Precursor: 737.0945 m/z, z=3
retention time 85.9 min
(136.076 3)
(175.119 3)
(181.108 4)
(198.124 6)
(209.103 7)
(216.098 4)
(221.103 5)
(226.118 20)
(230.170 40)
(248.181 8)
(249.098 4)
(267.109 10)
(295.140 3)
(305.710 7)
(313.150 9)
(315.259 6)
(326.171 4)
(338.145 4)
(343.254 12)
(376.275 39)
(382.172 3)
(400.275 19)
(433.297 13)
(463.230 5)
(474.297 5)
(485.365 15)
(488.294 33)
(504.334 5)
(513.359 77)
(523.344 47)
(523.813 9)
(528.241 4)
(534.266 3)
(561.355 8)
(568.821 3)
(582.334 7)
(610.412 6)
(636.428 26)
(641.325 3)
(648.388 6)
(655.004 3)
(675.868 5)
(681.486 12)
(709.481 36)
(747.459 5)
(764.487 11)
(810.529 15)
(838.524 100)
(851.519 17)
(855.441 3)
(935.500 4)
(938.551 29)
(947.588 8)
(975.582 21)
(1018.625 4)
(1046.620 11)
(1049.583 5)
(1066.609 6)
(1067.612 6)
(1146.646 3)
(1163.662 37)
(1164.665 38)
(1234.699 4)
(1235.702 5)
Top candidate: [TMT6plex]-LGLPVEHAPQSSQLFK[TMT6plex]
Probability: 99%
Mods: a TMT 6/10/11-plex tag on the N-terminus and a TMT 6/10/11-plex tag on K16; Molecular formula: C96[13C]8H167N23[15N]2O27; Calculated mass: 2208.2672 Da; Bond coverage: 15 of 15; Taxon: Drosophila melanogaster; Precursor neutral mass: 2208.262 Da; Stretches of unproven order: none
Labelled peaks: {"y1": 376.28, "y2": 523.34, "y3": 636.43, "y4": 764.49, "y5": 851.52, "y6": 938.55, "y7": 1066.61, "y8": 1163.66, "y8 2+": 582.33, "y9": 1234.70, "b1": 343.25, "b2": 400.28, "b3": 513.36, "b4": 610.41, "b5": 709.48, "b6": 838.52, "b7": 975.58, "b7 2+": 488.29, "b8": 1046.62, "b8 2+": 523.81, "y4-NH3": 747.46, "y7-NH3": 1049.58, "a1": 315.26, "a3": 485.37, "a5": 681.49, "a6": 810.53, "a7": 947.59, "a8": 1018.63, "HA-CO internal": 181.11, "PQ-CO internal": 198.12, "HA internal": 209.10, "QS internal": 216.10, "PQ internal": 226.12, "EH-H2O internal": 249.10, "EH internal": 267.11, "PQS-H2O internal": 295.14, "PQS internal": 313.15, "PVE internal": 326.17, "EHA internal": 338.15, "PVEH internal": 463.23, "PQSSQ internal": 528.24, "PVEHA internal": 534.27, "PQSSQL internal": 641.33, "cleaved tag": 230.17, "y7 13C": 1067.61, "y8 13C": 1164.67, "y9 13C": 1235.70}

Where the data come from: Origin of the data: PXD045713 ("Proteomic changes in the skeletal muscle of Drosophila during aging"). Source organism: Drosophila melanogaster. Conditions of this sample: run type: fraction series; strain: w1118; material: thorax (skeletal muscle), male; mixed conditions: age 1 week and 8 weeks; fraction: 6. Digestion of the proteins employed trypsin. Data were collected with HCD fragmentation on Orbitrap Fusion.